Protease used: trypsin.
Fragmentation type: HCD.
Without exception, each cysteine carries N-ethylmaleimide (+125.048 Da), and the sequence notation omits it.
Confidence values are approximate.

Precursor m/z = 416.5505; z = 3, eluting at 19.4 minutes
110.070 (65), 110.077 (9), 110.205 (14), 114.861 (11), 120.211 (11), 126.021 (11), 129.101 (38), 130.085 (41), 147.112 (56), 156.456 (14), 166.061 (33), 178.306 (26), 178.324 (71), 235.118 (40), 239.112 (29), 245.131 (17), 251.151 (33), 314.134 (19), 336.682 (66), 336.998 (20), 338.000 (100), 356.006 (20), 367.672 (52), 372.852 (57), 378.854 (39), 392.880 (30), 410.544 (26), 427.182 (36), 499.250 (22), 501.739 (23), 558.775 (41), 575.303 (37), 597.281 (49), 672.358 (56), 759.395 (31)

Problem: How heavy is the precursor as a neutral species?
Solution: Multiplying (m/z − 1.00728) by 3 gives a neutral mass of 1246.630 Da.

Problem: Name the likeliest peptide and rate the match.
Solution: IHTHSPEEAVK (prob. 0.99)

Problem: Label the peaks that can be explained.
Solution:
imm. H	110.070
y1-H2O	129.101
y1-NH3	130.085
y1	147.112
internal HT	239.112
b4++	245.131
b2	251.151
internal SPE	314.134
y6++	336.682
y10+++	378.854
prec-H2O+++	410.544
internal PEEA	427.182
y9++	499.250
b9++	501.739
y10-H2O++	558.775
y5	575.303
y6	672.358
y7	759.395